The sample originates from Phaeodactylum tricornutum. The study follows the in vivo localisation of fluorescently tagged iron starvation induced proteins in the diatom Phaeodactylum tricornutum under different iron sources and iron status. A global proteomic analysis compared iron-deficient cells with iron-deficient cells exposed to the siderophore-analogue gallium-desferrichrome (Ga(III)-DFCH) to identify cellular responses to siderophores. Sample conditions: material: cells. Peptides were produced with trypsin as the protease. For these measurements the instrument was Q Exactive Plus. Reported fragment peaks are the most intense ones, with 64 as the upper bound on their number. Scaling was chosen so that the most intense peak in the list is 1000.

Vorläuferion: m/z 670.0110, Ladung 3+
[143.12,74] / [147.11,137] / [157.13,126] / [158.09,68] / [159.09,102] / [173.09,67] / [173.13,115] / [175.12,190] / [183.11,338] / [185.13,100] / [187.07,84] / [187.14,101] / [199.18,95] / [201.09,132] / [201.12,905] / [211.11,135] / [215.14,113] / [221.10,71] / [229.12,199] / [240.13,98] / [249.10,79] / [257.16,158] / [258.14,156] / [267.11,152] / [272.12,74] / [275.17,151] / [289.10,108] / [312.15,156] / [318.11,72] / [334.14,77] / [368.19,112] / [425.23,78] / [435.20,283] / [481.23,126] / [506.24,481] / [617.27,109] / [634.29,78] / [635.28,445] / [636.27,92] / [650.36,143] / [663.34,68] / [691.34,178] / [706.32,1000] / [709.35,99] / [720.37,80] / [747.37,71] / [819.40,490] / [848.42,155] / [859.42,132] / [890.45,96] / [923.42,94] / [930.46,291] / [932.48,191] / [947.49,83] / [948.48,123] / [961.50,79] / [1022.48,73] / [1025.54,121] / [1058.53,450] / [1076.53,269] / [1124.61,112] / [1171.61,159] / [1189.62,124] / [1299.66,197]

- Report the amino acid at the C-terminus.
  Lysine [K].

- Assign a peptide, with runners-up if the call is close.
  EVTIEHPAAQLLAEAC[Carbamidomethyl]QK (prob. 0.99)

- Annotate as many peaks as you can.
  y1 147.11, int(LA-CO) 157.13, int(AE-CO) 173.09, int(LA) 185.13, int(TI-CO) 187.14, int(AE) 201.09, a2 201.12, b2-H2O 211.11, int(TI) 215.14, b2 229.12, int(PAA) 240.13, int(EH-H2O) 249.10, y2-H2O 257.16, y2-NH3 258.14, int(EH) 267.11, int(AEA) 272.12, y2 275.17, int(C[Carbamidomethyl]Q) 289.10, b3-H2O 312.15, int(PAAQ) 368.19, y3 435.20, y4 506.24, y5-H2O 617.27, y5 635.28, b6-H2O 691.34, y6 706.32, b6 709.35, y7 819.40, b8-H2O 859.42, y16^2 890.45, b9-H2O 930.46, y8 932.48, b9 948.48, b10-H2O 1058.53, b10 1076.53, b11-H2O 1171.61, b11 1189.62, y12 1299.66

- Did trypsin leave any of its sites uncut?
  There are none.

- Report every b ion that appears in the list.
  b2, b6, b9, b10 and b11.

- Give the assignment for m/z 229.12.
  m/z 229.12, ion b2, the first 2 residues (EV), charge 1+.